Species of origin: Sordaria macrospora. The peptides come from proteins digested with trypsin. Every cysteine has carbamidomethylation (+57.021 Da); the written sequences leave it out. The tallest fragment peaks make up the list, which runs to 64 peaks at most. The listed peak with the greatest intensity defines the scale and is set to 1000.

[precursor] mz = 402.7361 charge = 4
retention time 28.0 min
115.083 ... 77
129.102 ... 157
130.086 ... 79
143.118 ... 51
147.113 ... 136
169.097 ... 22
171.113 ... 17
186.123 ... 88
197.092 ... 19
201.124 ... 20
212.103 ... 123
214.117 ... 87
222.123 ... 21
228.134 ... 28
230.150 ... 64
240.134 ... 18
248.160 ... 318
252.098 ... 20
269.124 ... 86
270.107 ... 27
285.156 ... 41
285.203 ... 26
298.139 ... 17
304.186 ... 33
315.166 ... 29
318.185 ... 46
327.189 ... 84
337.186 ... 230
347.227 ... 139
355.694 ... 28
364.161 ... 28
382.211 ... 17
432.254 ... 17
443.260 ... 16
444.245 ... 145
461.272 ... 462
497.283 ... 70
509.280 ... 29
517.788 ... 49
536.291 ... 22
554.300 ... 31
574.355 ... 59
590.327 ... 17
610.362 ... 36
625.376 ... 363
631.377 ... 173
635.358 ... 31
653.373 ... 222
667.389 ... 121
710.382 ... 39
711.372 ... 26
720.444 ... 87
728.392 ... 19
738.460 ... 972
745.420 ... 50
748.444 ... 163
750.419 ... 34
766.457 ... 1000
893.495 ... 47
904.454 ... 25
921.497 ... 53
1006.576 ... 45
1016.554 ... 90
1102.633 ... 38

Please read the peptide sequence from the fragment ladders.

For the precursor at m/z 402.7361 in charge state 4+, the neutral mass is 1606.915 Da.

Series: y; read from: C-terminus; start: water plus a proton (19.018):
y1 147.113: +128.095 = K
y2 248.160: +101.047 = T
y3 347.227: +99.067 = V
y4 461.272: +114.045 = N
y5 574.355: +113.083 = L/I
y6 631.377: +57.022 = G
y7 745.420: +114.043 = N
MH+ exceeds the last y ion by 862.50, corresponding to a stretch of undetermined residues

Beginning at a proton (1.007), read the b ions from the N-terminus:
b2 285.203: +284.196 = a gap that may be K + R (this step gives no order)
b4 497.283: +212.080 = a gap that may be D + P (this step gives no order)
b5 554.300: +57.017 = G
b6 653.373: +99.073 = V
b7 766.457: +113.084 = L/I

Given the precursor mass, the b ion at 766.457 and the y ion at 745.420 break bonds that are 97.05 apart: P

Combined: <gap 284.196><gap 212.080>GVLPNGLNVTK. These steps give only the mass of each gap. Read L as L or I.

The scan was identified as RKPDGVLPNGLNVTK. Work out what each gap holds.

- RK: calculated 284.196, observed 284.196
- PD: calculated 212.080, observed 212.080
Calculated mass 1606.915 Da; observed 1606.915 Da.

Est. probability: 99%
Peak identities:
* 129.10 = y1-H2O
* 130.09 = y1-NH3
* 143.12 = GL-CO internal
* 147.11 = y1
* 171.11 = GL internal
* 186.12 = NV-CO internal
* 201.12 = VT internal
* 212.10 = PN internal
* 214.12 = NV internal
* 228.13 = LN internal
* 230.15 = y2-H2O
* 248.16 = y2
* 269.12 = PNG internal
* 270.11 = PDG internal
* 285.16 = NGL internal
* 285.20 = b2
* 315.17 = NVT internal
* 318.19 = b6-H2O++
* 327.19 = b6++
* 347.23 = y3
* 382.21 = LPNG internal
* 432.25 = b8++
* 443.26 = y4-H2O
* 444.25 = y4-NH3
* 461.27 = y4
* 497.28 = b4
* 509.28 = b10-NH3++
* 517.79 = b10++
* 536.29 = b5-H2O
* 554.30 = b5
* 574.36 = y5
* 625.38 = a6
* 631.38 = y6
* 635.36 = b6-H2O
* 653.37 = b6
* 728.39 = y7-NH3
* 738.46 = a7
* 745.42 = y7
* 748.44 = b7-H2O
* 766.46 = b7
* 1016.55 = b10-H2O